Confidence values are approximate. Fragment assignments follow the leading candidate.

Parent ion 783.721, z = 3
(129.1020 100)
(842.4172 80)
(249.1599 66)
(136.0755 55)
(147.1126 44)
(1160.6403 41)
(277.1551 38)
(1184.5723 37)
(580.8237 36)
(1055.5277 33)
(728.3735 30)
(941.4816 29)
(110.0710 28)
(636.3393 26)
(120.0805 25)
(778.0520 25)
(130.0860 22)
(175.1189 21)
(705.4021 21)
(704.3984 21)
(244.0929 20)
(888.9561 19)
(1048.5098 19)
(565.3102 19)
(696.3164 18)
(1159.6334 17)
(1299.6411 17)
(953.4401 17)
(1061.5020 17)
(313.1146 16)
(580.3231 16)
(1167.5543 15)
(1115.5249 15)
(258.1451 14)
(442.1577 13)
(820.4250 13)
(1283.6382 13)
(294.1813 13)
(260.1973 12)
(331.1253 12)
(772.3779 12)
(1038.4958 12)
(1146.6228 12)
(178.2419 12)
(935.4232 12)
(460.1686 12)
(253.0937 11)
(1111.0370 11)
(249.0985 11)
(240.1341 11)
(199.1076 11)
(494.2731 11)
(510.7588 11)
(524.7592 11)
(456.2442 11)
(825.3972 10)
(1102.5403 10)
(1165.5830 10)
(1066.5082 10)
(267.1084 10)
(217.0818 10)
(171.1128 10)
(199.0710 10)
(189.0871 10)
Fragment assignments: 147.1126 y1 +K | 565.3102 y4 +FRD | 728.3735 y5 +Y | 842.4172 y6 +N | 941.4816 y7 +V | 1055.5277 y8 +N | 1184.5723 y9 +E | 1283.6382 y10 +V | 820.4250 y13++ +DKL | 888.9561 y14++ +H | 217.0818 b2 +ES | 331.1253 b3 +N | 460.1686 b4 +E | 953.4401 b8 | 1066.5082 b9 +L | 1165.5830 b10 +V | 129.1020 y1-H2O | 130.0860 y1-NH3 | 825.3972 y6-NH3 | 1038.4958 y8-NH3 | 1167.5543 y9-NH3 | 199.0710 b2-H2O | 313.1146 b3-H2O | 442.1577 b4-H2O | 935.4232 b8-H2O | 1048.5098 b9-H2O | 524.7592 b9-H2O++ | 189.0871 a2 | 778.0520 parent-NH3+++ | 244.0929 int(NE) | 253.0937 int(HD) | 456.2442 int(LVEN) | 494.2731 int(LHDK) | 110.0710 immonium H | 120.0805 immonium F | 136.0755 immonium Y
Proposed peptide: ESNELHDKLVENVNYFRDK
Estimated confidence: 99%
PTMs: none
Molecular formula: C102H157N29O35
Intensity explained: 61%
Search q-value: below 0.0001
Source protein: 2-amino-3-ketobutyrate coenzyme A ligase (kbl, A0A2G9II59)
Location: 291-309
Species: Prevotella intermedia

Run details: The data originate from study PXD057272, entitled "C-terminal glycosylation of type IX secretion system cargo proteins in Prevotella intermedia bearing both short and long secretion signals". The sample was obtained from Prevotella intermedia ATCC 25611 = DSM 20706. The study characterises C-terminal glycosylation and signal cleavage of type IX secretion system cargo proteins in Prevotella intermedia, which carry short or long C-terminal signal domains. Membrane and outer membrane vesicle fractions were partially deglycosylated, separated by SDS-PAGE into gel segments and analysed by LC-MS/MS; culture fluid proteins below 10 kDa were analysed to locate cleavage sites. Experimental condition: strain: ATCC 25611; medium: brain-heart infusion and tryptic soy broth with hemin, vitamin K and cysteine; time: 24 h growth. The digesting enzyme was trypsin. MS used: Orbitrap Fusion Lumos.